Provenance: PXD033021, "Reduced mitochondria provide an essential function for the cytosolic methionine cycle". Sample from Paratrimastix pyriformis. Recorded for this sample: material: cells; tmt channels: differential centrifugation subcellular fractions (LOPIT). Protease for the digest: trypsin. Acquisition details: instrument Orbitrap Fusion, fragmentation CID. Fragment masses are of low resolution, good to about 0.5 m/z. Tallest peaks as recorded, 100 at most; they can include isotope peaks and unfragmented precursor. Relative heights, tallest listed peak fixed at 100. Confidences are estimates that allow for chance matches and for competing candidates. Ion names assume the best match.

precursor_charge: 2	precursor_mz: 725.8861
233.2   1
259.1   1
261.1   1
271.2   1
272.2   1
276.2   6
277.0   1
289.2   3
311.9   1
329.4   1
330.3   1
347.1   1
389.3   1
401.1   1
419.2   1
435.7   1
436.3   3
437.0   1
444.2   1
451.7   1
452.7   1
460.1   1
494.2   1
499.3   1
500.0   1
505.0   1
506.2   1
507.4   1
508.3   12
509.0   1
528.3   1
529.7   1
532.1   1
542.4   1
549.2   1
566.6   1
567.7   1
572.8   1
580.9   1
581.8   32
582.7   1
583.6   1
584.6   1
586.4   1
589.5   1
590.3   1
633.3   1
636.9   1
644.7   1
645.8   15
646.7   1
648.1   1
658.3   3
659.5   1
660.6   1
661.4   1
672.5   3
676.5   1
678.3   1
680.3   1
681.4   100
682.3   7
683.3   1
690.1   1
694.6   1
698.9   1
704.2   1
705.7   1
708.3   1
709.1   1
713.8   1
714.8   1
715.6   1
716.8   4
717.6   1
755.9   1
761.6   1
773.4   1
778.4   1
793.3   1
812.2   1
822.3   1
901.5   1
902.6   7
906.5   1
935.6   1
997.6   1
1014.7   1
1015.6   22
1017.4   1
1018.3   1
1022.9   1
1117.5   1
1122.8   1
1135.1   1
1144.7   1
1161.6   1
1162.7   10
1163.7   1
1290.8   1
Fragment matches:
289.2,y3
436.3,y4
658.3,b4
902.6,b6
1015.6,b7
1162.7,b8
716.8,prec-H2O²⁺
659.5,b4 iso1
1163.7,b8 iso1
First choice: (+229.16)-VDTIDELFQAA
Certainty: 0.99
Chemical formula: C62[13C]4H104N13[15N]O22
Calculated monoisotopic mass: 1449.7554 Da
Error: +1.5 ppm
Explained intensity: 21%
Backbone bonds with an ion: 4 of 10
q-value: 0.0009
Source protein: Acetyl-CoA synthetase (PAPYR_6378, A0ABQ8UIG0)
Residues: 280-290
Cleavage: one end was not made by the enzyme
Stretches of unproven order: V1-I4, D5-E6, Q9-A11